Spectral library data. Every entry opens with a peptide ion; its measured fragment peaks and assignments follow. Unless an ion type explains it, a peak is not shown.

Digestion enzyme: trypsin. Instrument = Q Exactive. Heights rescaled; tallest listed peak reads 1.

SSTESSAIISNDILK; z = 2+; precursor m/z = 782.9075
129.102 [0.648] [y_1-18]
130.087 [0.165] [y_1-17]
147.076 [0.166] [a_2]
147.113 [0.333] [y_1]
157.061 [0.183] [b_2-18]
175.072 [0.196] [b_2]
228.098 [0.194] [int SSA-18]
246.109 [0.132] [int SSA]
258.108 [0.727] [b_3-18]
260.197 [0.437] [y_2]
272.161 [0.171] [int SAI]
300.119 [0.330] [int STE-18]
317.109 [0.647] [int SND]
318.132 [0.198] [int STE]
343.162 [0.160] [int NDI]
373.281 [0.275] [y_3]
387.150 [0.235] [b_4-18]
430.194 [0.907] [int ISND]
488.309 [0.194] [y_4]
602.353 [0.293] [y_5]
689.383 [1.000] [y_6]
802.467 [0.912] [y_7]
915.553 [0.546] [y_8]
986.592 [0.339] [y_9]
1073.623 [0.304] [y_10]
1160.652 [0.328] [y_11]
How sure: secure

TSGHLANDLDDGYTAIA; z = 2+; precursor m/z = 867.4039
136.076 [1.000] [Imm-Y]
145.097 [0.066] [int TA-28]
155.081 [0.056] [int TA-18]
173.092 [0.125] [int TA]
185.128 [0.114] [y_2-18]
201.123 [0.082] [int DL-28]
203.139 [0.202] [y_2]
229.119 [0.079] [int DL]
230.079 [0.130] [int ND]
231.061 [0.047] [int DD]
247.107 [0.161] [int YT-18]
265.118 [0.055] [int YT]
288.083 [0.090] [int DDG]
304.129 [0.226] [int GYT-18]
322.140 [0.056] [int GYT]
344.145 [0.046] [int DLD]
355.170 [0.090] [a_4]
383.166 [0.183] [b_4]
398.682 [0.052] [b_8^2]
468.257 [0.085] [a_5]
496.251 [0.244] [b_5]
512.740 [0.052] [b_10^2]
539.297 [0.044] [a_6]
549.280 [0.054] [b_6-18]
567.289 [0.181] [b_6]
570.250 [0.048] [b_11^2]
589.758 [0.054] [b_12-18^2]
598.763 [0.058] [b_12^2]
681.332 [0.099] [b_7]
721.812 [0.052] [b_14-18^2]
796.357 [0.284] [b_8]
909.442 [0.176] [b_9]
1024.468 [0.167] [b_10]
1139.497 [0.148] [b_11]
1178.499 [0.071] [b_12-18]
1196.517 [0.309] [b_12]
1359.589 [0.045] [b_13]
How sure: secure

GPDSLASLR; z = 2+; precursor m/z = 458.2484
127.087 [0.938] [a_2]
155.082 [0.606] [b_2]
175.119 [0.495] [y_1]
201.123 [0.325] [int SL]
270.109 [0.432] [b_3]
446.272 [1.000] [y_4]
559.356 [0.276] [y_5]
646.390 [0.598] [y_6]
761.417 [0.917] [y_7]
How sure: secure

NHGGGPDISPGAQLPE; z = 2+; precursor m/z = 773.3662
130.050 [0.047] [y_1-18]
212.103 [0.042] [int GGP]
226.118 [0.111] [int PGA]
227.101 [0.041] [y_2-18]
235.083 [0.044] [b_2-17]
245.113 [1.000] [y_2]
252.109 [0.107] [b_2]
354.177 [0.210] [int PGAQ]
358.200 [0.047] [y_3]
423.171 [0.044] [b_5]
467.263 [0.069] [int PGAQL]
618.220 [0.039] [b_7-17]
635.249 [0.099] [b_7]
720.342 [0.053] [a_8]
731.300 [0.040] [b_8-17]
748.339 [0.149] [b_8]
817.360 [0.131] [b_9-18]
818.352 [0.089] [b_9-17]
835.364 [0.175] [b_9]
1060.480 [0.066] [b_12]
1188.543 [0.077] [b_13]
1301.622 [0.039] [b_14]
How sure: secure